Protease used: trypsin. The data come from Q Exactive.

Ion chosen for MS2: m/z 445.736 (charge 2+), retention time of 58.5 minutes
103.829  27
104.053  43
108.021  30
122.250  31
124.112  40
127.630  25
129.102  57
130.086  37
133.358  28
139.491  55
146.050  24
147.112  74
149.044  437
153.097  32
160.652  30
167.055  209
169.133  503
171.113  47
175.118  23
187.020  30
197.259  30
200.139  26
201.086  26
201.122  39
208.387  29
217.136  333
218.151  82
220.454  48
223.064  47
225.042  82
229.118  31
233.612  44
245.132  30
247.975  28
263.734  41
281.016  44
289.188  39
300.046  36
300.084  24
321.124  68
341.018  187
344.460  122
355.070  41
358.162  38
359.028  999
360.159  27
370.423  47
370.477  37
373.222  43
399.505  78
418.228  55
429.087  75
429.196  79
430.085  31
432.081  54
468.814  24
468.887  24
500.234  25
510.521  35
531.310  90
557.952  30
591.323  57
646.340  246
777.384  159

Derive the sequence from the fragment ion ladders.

The precursor at m/z 445.736, charge 2+, has a neutral mass of 889.457 Da.

y fragments, read from the C-terminus, starting with one water and one proton (19.018):
y1 147.112: +128.094 = K
y2 218.151: +71.039 = A
y3 289.188: +71.037 = A
y4 418.228: +129.040 = E
y5 531.310: +113.082 = L/I
y6 646.340: +115.030 = D
y7 777.384: +131.044 = M
Delta (MH+ - last y): 113.08 = L/I

b ions in order from the N-terminus, measured from a proton (1.007):
b2 245.132: +244.125 = a gap consistent with F + P, or L/I + M
b3 360.159: +115.027 = D

We match the spectrum to IMDLEAAK, calculated mass 889.458 Da. Note that the steps do not separate L from I.

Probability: 0.99
Peak assignments:
217.136,a2
646.340,y6
777.384,y7
531.310,y5
218.151,y2
429.196,internal DLEA
147.112,y1
129.102,y1-H2O
418.228,y4
104.053,imm M
201.122,y2-NH3
289.188,y3
358.162,internal DLE
130.086,y1-NH3
245.132,b2
360.159,b3
200.139,y2-H2O